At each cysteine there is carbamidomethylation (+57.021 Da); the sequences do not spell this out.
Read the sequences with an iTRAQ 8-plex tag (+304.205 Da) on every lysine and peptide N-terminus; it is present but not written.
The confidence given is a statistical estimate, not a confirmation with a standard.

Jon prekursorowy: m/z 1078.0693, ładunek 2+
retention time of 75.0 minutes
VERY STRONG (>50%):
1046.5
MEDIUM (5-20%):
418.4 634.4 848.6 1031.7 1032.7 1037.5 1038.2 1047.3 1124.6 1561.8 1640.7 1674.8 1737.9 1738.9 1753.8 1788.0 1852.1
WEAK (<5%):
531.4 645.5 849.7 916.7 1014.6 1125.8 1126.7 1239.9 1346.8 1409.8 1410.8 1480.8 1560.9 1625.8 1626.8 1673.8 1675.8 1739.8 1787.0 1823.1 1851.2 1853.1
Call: ILNTGLDM[Oxidation]ETLSICVR
Estimated probability: 99%
Modified residues: oxidation on M8; Monoisotopic mass: 2154.1331 Da; Error: -4.2 ppm; Cleavages seen: 8 of 15; Residues whose order the peaks leave open: G5-L6, M8-E9, T10-L11, S12-R16
Interpreted peaks: 418.4 = b1 | 531.4 = b2 | 634.4 = y5 | 645.5 = b3 | 848.6 = y7 | 849.7 = y7 isotope | 916.7 = b6 | 1014.6 = b7-NH3 | 1031.7 = b7 | 1124.6 = y9 | 1125.8 = y9 isotope | 1409.8 = y12 | 1410.8 = y12 isotope | 1737.9 = y15

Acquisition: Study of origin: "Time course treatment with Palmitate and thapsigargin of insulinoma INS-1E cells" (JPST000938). The specimen is from Rattus rattus. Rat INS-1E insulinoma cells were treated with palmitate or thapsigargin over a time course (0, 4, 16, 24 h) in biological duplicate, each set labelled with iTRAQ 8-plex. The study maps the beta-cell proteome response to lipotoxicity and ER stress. Sample conditions: material: INS-1E insulinoma cells; strain: INS-1E. The protease used was trypsin. Acquisition details: instrument LTQ Orbitrap Velos, fragmentation CID. Fragment masses are of low resolution, good to about 0.5 m/z.